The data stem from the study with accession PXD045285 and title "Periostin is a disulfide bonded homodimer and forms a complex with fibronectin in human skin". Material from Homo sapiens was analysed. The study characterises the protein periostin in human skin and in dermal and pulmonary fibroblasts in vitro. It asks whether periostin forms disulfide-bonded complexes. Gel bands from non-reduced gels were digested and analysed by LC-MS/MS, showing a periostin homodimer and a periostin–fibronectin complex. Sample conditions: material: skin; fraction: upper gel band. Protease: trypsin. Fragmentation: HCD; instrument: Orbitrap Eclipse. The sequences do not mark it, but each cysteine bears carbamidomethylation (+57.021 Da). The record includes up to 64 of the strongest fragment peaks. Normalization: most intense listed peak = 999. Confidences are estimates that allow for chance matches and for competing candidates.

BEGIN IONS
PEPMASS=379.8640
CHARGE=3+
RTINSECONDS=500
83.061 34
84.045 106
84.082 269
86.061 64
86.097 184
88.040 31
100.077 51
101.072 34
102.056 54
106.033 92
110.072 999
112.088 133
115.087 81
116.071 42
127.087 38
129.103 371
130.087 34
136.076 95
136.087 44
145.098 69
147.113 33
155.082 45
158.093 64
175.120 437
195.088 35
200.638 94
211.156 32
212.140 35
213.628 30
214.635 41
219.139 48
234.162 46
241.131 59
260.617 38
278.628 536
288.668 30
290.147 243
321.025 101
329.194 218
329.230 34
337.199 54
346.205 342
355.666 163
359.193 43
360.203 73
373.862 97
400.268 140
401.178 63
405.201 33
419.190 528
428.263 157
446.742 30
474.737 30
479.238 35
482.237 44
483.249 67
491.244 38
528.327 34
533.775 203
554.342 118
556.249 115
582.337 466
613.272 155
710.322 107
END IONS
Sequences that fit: {"ATRVPGHEDR": 0.99}
PTMs: none | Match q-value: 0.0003 | Source protein: Tenascin-X (TNXB, P22105) | Stretches of unproven order: none
Explained peaks:
| m/z | ion |
|---|---|
| 175.120 | y1 |
| 290.147 | y2 |
| 419.190 | y3 |
| 556.249 | y4 |
| 278.628 | y4(2+) |
| 613.272 | y5 |
| 710.322 | y6 |
| 355.666 | y6(2+) |
| 405.201 | y7(2+) |
| 483.249 | y8(2+) |
| 533.775 | y9(2+) |
| 329.194 | b3 |
| 428.263 | b4 |
| 214.635 | b4(2+) |
| 582.337 | b6 |
| 360.203 | b7(2+) |
| 482.237 | b9(2+) |
| 158.093 | y1-NH3 |
| 401.178 | y3-H2O |
| 474.737 | y8-NH3(2+) |
| 155.082 | b2-H2O |
| 145.098 | a2 |
| 400.268 | a4 |
| 554.342 | a6 |
| 373.862 | precursor-H2O(3+) |
| 195.088 | internal GH |
| 84.045 | immonium E-H2O |
| 88.040 | immonium D |
| 102.056 | immonium E |
| 110.072 | immonium H |
| 112.088 | immonium R-NH3 |